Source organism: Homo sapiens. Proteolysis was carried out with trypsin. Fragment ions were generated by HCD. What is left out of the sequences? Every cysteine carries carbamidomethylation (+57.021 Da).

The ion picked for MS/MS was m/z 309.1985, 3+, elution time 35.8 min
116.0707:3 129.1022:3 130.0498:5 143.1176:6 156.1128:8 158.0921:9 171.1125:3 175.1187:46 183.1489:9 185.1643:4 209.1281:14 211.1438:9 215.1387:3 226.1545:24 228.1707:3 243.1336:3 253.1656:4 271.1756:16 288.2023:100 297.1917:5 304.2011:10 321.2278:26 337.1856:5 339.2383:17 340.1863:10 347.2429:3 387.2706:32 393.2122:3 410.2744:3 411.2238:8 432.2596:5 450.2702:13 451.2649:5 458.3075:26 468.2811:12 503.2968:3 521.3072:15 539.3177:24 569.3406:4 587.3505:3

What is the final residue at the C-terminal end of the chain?
Arginine (R)

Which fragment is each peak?
175.1187 y1 +R | 288.2023 y2 +L | 387.2706 y3 +V | 458.3075 y4 +A | 587.3505 y5 +E | 226.1545 b2 +KP | 339.2383 b3 +L | 468.2811 b4 +E | 539.3177 b5 +A | 158.0921 y1-NH3 | 271.1756 y2-NH3 | 569.3406 y5-H2O | 209.1281 b2-NH3 | 321.2278 b3-H2O | 450.2702 b4-H2O | 521.3072 b5-H2O | 143.1176 AV-CO internal | 171.1125 AV internal | 183.1489 PL-CO internal | 211.1438 PL internal | 215.1387 LE-CO internal | 243.1336 LE internal | 340.1863 PLE internal | 411.2238 PLEA internal

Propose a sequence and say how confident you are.
1) KPLEAVLR: secure, 99%

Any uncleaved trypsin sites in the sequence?
None were missed.

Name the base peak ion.
At m/z 288.2023: y2, corresponding to the last 2 residues (LR), charge 1+.

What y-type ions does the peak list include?
y1, y2, y3, y4 and y5.

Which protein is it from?
Metastasis-associated protein MTA1 (MTA1, Q13330), residues 532 to 539.